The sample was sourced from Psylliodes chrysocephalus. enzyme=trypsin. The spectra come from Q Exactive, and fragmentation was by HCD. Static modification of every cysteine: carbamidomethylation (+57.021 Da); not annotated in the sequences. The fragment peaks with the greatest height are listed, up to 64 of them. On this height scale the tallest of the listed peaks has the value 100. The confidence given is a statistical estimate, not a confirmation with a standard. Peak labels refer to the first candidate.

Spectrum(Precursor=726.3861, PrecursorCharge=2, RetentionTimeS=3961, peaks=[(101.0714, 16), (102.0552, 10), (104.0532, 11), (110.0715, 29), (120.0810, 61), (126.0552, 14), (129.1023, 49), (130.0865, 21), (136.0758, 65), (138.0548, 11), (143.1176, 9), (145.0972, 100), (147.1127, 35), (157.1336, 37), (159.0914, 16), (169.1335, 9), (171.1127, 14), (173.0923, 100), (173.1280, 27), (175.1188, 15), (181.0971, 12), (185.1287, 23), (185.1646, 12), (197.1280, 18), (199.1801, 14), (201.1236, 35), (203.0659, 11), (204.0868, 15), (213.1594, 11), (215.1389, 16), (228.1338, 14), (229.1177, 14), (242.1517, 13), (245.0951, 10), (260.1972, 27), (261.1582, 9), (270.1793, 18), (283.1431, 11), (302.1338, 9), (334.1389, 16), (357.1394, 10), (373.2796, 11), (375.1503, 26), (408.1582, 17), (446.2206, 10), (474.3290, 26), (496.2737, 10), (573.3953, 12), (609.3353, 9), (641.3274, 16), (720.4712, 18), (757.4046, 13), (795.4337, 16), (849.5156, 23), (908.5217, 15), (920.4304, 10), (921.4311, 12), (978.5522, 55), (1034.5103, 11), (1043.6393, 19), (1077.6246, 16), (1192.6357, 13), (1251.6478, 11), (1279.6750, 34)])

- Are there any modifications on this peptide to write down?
  The answer is no.

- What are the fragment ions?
  a2 (145.0972); b2 (173.0923); imm. F (120.0810); y8 (978.5522); y1-H2O (129.1023); int(VT) (201.1236); y1 (147.1127); y11 (1279.6750); int(VT-CO) (173.1280); y2 (260.1972); y4 (474.3290); b4 (375.1503); y7 (849.5156); y1-NH3 (130.0865); y6 (720.4712); int(TI-H2O) (197.1280); y9 (1077.6246); int(TI) (215.1389); int(VE) (229.1177); y10 (1192.6357); y5 (573.3953); int(SD) (203.0659); y3 (373.2796); b4-H2O (357.1394); imm. E (102.0552); int(SDV) (302.1338)

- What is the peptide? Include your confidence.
  1) TASDVEEFVTILK: very strong

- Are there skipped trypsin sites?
  None were missed.